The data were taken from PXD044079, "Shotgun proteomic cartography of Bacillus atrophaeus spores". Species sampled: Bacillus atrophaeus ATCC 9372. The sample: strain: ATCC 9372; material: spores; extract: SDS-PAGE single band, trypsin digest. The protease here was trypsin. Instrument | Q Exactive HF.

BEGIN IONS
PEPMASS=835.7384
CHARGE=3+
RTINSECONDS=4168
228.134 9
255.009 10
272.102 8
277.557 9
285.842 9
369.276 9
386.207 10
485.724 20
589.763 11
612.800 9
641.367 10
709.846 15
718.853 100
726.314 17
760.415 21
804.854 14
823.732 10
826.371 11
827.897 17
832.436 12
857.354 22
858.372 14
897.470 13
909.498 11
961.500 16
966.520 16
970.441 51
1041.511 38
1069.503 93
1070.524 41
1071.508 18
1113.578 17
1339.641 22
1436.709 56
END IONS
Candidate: DRQNPDMLVPPETDHGTVENLK
Confidence: 90%
Explained intensity: 66%
Bond coverage: 7 of 21
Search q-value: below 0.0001
Source protein: Oxalate decarboxylase (BATR1942_14555, A0ABN3ZFJ5)
Taxon: Bacillus atrophaeus
Measured neutral mass: 2504.193 Da
Peaks accounted for: 760.42 y7 | 897.47 y8 | 1339.64 y12 | 1436.71 y13 | 718.85 y13 2+ | 726.31 b6 | 857.35 b7 | 970.44 b8 | 485.72 b8 2+ | 1069.50 b9 | 804.85 b14 2+ | 612.80 y11-H2O 2+ | 709.85 y13-H2O 2+ | 1041.51 a9 | 228.13 int NL